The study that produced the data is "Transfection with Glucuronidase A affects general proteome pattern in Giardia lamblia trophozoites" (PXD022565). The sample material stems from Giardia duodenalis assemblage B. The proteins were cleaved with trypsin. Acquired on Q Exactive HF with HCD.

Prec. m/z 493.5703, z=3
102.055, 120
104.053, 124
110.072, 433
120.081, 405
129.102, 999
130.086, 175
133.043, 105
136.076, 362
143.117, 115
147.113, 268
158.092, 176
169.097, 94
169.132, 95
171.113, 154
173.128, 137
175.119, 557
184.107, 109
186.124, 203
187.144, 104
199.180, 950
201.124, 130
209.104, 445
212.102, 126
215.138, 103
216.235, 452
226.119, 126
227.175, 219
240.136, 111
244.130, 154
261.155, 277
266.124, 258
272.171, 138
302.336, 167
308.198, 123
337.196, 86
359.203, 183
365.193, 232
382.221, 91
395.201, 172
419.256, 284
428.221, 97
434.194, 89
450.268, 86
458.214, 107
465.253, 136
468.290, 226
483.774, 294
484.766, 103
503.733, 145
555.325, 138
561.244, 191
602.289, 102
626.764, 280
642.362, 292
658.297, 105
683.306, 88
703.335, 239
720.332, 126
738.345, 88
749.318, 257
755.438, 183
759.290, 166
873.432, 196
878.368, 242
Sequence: LLMDKEGGMQDNK, 0.99
PTMs: none
Formula: C60H103N17O22S2
Precursor error: -1.0 ppm
Explained intensity: 34%
Bonds covered: 8 of 12
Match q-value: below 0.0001
Protein: non-specific serine/threonine protein kinase (QR46_3555, A0A132NQZ6)
Residues: 521-533
Explained peaks: 102.055 = immonium E, 104.053 = immonium M, 129.102 = y1-H2O, 130.086 = y1-NH3, 147.113 = y1, 199.180 = a2, 227.175 = b2, 244.130 = y2-NH3, 261.155 = y2, 503.733 = y9++, 561.244 = y10++, 626.764 = y11++, 658.297 = b12-NH3++, 683.306 = y12++, 749.318 = y7, 878.368 = y8